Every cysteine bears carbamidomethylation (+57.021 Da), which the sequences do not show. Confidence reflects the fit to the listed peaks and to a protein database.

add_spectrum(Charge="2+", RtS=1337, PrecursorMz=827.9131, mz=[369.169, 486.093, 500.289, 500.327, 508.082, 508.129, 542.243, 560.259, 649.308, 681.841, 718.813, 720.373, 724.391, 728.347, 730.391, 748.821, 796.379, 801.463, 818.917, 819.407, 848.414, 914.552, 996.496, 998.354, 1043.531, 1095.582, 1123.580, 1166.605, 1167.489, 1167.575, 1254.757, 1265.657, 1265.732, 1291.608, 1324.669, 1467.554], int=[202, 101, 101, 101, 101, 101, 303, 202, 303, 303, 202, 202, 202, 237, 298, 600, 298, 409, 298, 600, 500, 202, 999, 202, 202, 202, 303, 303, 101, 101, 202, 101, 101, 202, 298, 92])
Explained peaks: [(560.259, "b7"), (649.308, "y6"), (728.347, "b9-H2O"), (796.379, "y7"), (818.917, "parent-H2O++"), (819.407, "parent-NH3++"), (996.496, "y9"), (1095.582, "y10"), (1166.605, "y11"), (1324.669, "y13")]
Ranked matches: {"AGTTGTAVSLFTEANSK": "probable, 90%"}
PTMs: none
Molecular formula: C70H115N19O27
Mass error: -5.6 ppm
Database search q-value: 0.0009
Measured neutral mass: 1653.812 Da

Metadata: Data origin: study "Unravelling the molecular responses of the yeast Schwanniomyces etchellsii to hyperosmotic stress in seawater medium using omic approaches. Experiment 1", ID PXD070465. Recorded for this sample: organism: Schwanniomyces etchellsii; strain: CECT 11406; material: yeast cells. Digestion protease: trypsin. Instrument = TripleTOF 6600+.